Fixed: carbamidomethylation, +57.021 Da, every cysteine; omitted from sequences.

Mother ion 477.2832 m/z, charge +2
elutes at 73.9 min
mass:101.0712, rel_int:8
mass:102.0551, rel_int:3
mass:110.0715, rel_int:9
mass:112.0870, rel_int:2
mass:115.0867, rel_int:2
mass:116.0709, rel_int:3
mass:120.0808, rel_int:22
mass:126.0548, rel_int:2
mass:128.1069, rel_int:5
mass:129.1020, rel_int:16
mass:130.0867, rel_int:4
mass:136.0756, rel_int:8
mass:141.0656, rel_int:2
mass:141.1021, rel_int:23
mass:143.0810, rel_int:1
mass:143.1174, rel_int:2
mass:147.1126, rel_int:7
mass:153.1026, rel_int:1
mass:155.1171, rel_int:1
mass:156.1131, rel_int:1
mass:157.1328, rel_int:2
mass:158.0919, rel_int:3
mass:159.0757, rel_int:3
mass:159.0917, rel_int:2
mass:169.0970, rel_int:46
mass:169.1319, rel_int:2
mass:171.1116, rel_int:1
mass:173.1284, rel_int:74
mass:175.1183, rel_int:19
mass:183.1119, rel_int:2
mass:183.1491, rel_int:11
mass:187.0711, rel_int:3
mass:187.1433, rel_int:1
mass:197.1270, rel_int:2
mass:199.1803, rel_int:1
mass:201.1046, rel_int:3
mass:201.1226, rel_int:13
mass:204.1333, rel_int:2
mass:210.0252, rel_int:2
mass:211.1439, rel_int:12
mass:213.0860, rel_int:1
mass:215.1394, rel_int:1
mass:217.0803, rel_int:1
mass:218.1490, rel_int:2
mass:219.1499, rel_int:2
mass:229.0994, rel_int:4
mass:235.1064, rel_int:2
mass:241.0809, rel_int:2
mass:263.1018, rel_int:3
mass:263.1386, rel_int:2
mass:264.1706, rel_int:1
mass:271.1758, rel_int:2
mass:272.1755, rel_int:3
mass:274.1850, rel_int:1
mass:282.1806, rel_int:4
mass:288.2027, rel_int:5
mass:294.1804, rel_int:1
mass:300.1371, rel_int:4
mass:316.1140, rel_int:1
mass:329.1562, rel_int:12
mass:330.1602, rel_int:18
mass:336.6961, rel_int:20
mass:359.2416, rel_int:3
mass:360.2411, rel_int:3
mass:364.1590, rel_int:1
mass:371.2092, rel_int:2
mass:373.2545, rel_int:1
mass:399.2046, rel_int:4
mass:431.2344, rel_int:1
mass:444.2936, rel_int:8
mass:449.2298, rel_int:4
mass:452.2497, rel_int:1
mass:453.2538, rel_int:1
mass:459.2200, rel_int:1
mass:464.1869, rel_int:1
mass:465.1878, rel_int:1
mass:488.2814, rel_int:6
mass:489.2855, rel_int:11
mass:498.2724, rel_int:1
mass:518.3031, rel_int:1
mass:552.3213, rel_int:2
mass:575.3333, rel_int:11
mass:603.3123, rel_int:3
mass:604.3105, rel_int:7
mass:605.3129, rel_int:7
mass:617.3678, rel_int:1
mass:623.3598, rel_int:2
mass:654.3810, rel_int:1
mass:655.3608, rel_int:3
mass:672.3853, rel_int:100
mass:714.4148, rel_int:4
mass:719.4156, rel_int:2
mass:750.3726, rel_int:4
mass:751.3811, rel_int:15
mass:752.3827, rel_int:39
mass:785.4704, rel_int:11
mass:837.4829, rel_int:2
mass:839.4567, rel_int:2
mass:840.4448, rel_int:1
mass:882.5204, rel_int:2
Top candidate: APIPMAVVR
Conf.: almost certain
Calculated monoisotopic mass: 952.5528 Da | Precursor mass error: -1.0 ppm | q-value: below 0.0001 | Source protein: Adhesion G protein-coupled receptor L3 (Adgrl3, Q80TS3) | Residues: 91-99 | Residues the ladder does not order: none
Labelled peaks: 112.0870 (Imm-R-NH3), 141.1021 (a2), 158.0919 (y1-NH3), 169.0970 (b2), 175.1183 (y1), 264.1706 (b3-H2O), 274.1850 (y2), 282.1806 (b3), 300.1371 (internal-PMA), 336.6961 (y6²⁺), 373.2545 (y3), 399.2046 (internal-PMAV), 444.2936 (y4), 498.2724 (internal-PMAVV), 575.3333 (y5), 655.3608 (y6-NH3), 672.3853 (y6), 785.4704 (y7), 882.5204 (y8)
Likely interfering peptide: TVFDEAIR (2+), giving 201.1226 (b2), 288.2027 (y2), 359.2416 (y3), 488.2814 (y4), 603.3123 (y5), 750.3726 (y6)

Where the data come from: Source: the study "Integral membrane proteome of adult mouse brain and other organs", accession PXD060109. Biological source: Mus musculus. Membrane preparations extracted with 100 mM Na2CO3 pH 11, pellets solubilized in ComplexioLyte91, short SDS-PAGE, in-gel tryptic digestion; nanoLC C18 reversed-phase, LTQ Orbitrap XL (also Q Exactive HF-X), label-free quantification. Sample details: genotype: wild type; material: forebrain; extract: integral membrane fraction (carbonate-extracted); time: adult. Proteins were proteolysed with trypsin.